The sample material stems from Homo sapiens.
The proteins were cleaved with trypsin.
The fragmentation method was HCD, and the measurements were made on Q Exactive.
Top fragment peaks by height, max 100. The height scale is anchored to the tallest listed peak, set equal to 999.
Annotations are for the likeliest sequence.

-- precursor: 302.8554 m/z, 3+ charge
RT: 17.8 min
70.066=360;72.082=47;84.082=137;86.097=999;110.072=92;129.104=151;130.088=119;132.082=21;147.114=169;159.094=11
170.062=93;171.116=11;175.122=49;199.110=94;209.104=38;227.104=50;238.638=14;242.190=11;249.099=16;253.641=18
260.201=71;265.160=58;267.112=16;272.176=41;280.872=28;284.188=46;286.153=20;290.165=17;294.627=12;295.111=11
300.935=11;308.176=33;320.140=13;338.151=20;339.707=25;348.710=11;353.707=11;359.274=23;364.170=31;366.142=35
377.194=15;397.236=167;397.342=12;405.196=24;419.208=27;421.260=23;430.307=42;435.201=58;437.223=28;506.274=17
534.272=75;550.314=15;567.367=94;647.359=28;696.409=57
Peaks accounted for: 147.11 [y(1)] | 260.20 [y(2)] | 430.31 [y(4)] | 567.37 [y(5)] | 284.19 [y(5)(2+)] | 696.41 [y(6)] | 348.71 [y(6)(2+)] | 397.24 [y(7)(2+)] | 265.16 [y(7)(3+)] | 647.36 [b(6)] | 129.10 [y(1)-18] | 130.09 [y(1)-17] | 242.19 [y(2)-18] | 339.71 [y(6)-18(2+)] | 171.12 [internal AV] | 199.11 [internal PE-28] | 209.10 [internal HA] | 227.10 [internal PE] | 249.10 [internal EH-18] | 267.11 [internal EH] | 308.18 [internal HAV] | 320.14 [internal EHA-18] | 338.15 [internal EHA] | 421.26 [internal HAVL] | 435.20 [internal PEHA] | 534.27 [internal PEHAV] | 70.07 [Imm-P] | 72.08 [Imm-V] | 84.08 [Imm-K-17] | 86.10 [Imm-L/I] | 110.07 [Imm-H]
Top hit: LPEHAVLK
Confidence in the match: 0.99
Alternative assignments: none
Modifications: none
Molecular formula: C42H71N11O11
Monoisotopic mass: 905.5335 Da
Error: +12.0 ppm
Share of listed intensity explained: 84%
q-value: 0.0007
Protein's organism: Homo sapiens
Specificity: one end was not made by the enzyme